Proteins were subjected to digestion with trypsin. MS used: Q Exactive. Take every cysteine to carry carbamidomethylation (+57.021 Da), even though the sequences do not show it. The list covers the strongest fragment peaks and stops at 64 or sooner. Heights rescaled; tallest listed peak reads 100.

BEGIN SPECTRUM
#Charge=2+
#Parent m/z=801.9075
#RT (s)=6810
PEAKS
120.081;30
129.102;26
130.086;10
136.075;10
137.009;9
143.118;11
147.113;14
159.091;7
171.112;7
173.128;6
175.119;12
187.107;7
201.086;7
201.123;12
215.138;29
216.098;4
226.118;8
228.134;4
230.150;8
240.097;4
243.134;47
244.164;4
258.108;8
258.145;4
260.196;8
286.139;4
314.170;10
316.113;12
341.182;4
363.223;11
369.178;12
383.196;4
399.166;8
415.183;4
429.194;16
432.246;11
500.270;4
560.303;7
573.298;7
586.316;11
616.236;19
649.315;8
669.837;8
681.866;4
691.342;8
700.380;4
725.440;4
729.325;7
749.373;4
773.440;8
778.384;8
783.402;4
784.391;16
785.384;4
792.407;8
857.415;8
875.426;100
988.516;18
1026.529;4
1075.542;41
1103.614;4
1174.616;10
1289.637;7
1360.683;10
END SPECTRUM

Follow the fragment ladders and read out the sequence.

Precursor (2+) at m/z 801.9075: neutral mass 1601.800 Da.

We read the y series from the C-terminus, starting from water plus a proton (19.018):
y1 147.113: +128.095 = K
y2 260.196: +113.083 = L/I
y4 432.246: +172.050 = maybe D + G; order not shown
y5 560.303: +128.057 = Q
y6 691.342: +131.039 = M
y7 778.384: +87.042 = S
y8 875.426: +97.042 = P
y9 988.516: +113.090 = L/I
y10 1075.542: +87.026 = S
y11 1174.616: +99.074 = V
y12 1289.637: +115.021 = D
y13 1360.683: +71.046 = A
Final y -> MH+: 242.12 = maybe E + L/I, or K + N; order not shown

Start at 1.007 (a proton) and follow the b series from the N-terminus:
b2 243.134: +242.127 = maybe E + L/I, or K + N; order not shown
b3 314.170: +71.036 = A
b4 429.194: +115.024 = D

What the steps support is [gap 242.127]ADVSLPSMQ[gap 172.050]LK; they leave the rest open. I and L are not distinguished.

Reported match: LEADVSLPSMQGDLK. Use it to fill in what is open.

LE accounts for the 242.127 gap (calc. 242.127).
GD accounts for the 172.050 gap (calc. 172.048).
Calculated mass 1601.797 Da; observed 1601.800 Da.

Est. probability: 0.99
Marked peaks:
ion	m/z
y1 +K	147.113
y2 +L	260.196
y4 +GD	432.246
y5 +Q	560.303
y6 +M	691.342
y7 +S	778.384
y8 +P	875.426
y9 +L	988.516
y10 +S	1075.542
y11 +V	1174.616
y12 +D	1289.637
y13 +A	1360.683
b2 +LE	243.134
b3 +A	314.170
b4 +D	429.194
y1-H2O	129.102
y1-NH3	130.086
y8-H2O	857.415
a2	215.138
internal-SL-CO	173.128
internal-VS	187.107
internal-EA	201.086
internal-SL	201.123
internal-ADV	286.139
internal-EAD	316.113
internal-EADV	415.183
internal-PSMQGD	616.236